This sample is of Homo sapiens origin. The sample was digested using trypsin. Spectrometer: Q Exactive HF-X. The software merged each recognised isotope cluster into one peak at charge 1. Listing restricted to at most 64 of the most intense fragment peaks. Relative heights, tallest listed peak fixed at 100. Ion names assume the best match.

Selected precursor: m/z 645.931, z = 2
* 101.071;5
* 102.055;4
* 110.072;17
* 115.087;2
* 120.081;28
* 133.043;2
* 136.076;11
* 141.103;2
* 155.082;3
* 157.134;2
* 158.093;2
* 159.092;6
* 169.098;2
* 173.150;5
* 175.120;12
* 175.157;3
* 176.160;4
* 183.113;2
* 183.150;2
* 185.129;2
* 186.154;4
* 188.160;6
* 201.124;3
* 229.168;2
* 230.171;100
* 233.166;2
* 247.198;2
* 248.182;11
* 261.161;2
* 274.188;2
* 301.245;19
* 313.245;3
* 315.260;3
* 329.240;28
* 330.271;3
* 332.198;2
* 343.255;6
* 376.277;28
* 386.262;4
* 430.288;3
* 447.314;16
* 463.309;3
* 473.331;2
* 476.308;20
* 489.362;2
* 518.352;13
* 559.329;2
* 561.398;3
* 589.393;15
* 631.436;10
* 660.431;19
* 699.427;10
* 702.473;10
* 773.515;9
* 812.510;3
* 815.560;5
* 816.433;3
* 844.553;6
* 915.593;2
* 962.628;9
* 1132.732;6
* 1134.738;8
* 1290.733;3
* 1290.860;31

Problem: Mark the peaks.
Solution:
376.277  y1 +K[+229.1629]
447.314  y2 +A
518.352  y3 +A
631.436  y4 +L
702.473  y5 +A
815.560  y6 +L
962.628  y7 +F
329.240  b1 +[+229.1629]-V
476.308  b2 +F
589.393  b3 +L
660.431  b4 +A
773.515  b5 +L
844.553  b6 +A
915.593  b7 +A
430.288  y2-NH3
301.245  a1
561.398  a3
1290.860  precursor
157.134  int. LA-CO
185.129  int. LA
233.166  int. FL-CO
261.161  int. FL
332.198  int. FLA
120.081  Imm-F
230.171  tag ion

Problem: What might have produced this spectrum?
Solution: [+229.1629]-VFLALAAK[+229.1629] [0.99]

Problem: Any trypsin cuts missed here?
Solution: Zero missed sites.